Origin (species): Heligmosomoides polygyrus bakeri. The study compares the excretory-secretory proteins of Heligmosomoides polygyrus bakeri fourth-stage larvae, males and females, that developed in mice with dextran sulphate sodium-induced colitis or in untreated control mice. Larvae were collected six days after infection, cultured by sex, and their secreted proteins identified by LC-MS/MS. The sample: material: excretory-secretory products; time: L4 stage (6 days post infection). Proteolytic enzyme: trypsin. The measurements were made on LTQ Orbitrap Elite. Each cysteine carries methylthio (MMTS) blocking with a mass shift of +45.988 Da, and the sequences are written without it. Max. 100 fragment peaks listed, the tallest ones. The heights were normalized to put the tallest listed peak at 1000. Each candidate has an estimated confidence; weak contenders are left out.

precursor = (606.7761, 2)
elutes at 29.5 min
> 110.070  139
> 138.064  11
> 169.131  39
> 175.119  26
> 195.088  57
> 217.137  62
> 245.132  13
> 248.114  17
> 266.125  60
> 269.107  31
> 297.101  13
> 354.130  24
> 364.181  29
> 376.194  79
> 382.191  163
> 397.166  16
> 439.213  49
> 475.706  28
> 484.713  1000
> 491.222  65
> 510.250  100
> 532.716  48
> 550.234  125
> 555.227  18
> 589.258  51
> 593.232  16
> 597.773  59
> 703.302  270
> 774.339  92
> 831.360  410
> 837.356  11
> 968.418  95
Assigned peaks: 175.119 (y_1) | 376.194 (y_3) | 491.222 (y_4) | 703.302 (y_6) | 774.339 (y_7) | 831.360 (y_8) | 968.418 (y_9) | 484.713 (y_9(2+)) | 550.234 (y_10(2+)) | 245.132 (b_2) | 382.191 (b_3) | 439.213 (b_4) | 510.250 (b_5) | 837.356 (b_8) | 475.706 (y_9-18(2+)) | 364.181 (b_3-18) | 217.137 (a_2) | 597.773 (precursor-18(2+)) | 195.088 (internal HG) | 266.125 (internal HGA) | 269.107 (internal MH) | 397.166 (internal MHGA) | 110.070 (imm. H)
Proposed peptide: LMHGAPDDSNR - very high
Mods: none
Elemental formula: C48H77N17O18S
Theoretical neutral mass: 1211.5353 Da
Precursor mass error: +1.9 ppm
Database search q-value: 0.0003
Protein: Superoxide dismutase [Cu-Zn] (HPBE_LOCUS20394, A0A183GDQ7)
Location: 96-106
Measured neutral mass: 1211.538 Da
Order taken from the database: P6-D7, S9-N10